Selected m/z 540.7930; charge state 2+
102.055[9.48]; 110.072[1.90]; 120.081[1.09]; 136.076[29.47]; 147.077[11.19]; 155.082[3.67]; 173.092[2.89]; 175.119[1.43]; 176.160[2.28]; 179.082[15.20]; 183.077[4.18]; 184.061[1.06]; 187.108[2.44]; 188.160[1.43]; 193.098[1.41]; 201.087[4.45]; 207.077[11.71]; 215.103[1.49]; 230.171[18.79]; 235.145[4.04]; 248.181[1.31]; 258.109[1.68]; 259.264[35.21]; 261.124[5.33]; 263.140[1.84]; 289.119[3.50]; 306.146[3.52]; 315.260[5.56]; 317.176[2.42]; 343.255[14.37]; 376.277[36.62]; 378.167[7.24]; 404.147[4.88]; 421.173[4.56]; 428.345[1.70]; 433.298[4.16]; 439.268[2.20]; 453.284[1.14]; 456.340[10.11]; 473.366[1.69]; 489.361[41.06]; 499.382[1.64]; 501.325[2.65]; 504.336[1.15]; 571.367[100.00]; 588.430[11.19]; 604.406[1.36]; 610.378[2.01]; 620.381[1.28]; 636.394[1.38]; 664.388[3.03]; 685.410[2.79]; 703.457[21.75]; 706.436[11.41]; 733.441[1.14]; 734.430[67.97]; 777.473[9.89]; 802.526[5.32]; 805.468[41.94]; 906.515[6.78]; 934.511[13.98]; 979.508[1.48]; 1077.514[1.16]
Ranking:
1) [TMT6plex]-LLDYAEAG - very strong, 98%
Chemical formula: C46[13C]4H78N9[15N]O16; Explained intensity: 58%; From protein: Elongation factor Tu (tuf, P33166); Species: Bacillus subtilis; Cleavage: one end was not made by the enzyme
Peaks accounted for:
y2: 147.077
b1: 343.255
b2: 456.340
b3: 571.367
b4: 734.430
b5: 805.468
b6: 934.511
y3-H2O: 258.109
a1: 315.260
a2: 428.345
a4: 706.436
a5: 777.473
a6: 906.515
int(AE-CO): 173.092
int(AE-H2O): 183.077
int(AE): 201.087
Imm-E: 102.055
Imm-Y: 136.076
intact tag: 230.171

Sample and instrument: Material from Bacillus subtilis PY79 was analysed. Sample conditions: strain: PY79; material: mature spores; extract: high pH reversed-phase peptide fraction; fraction: 2. Proteolysis was carried out with trypsin. The spectra were recorded on Orbitrap Fusion.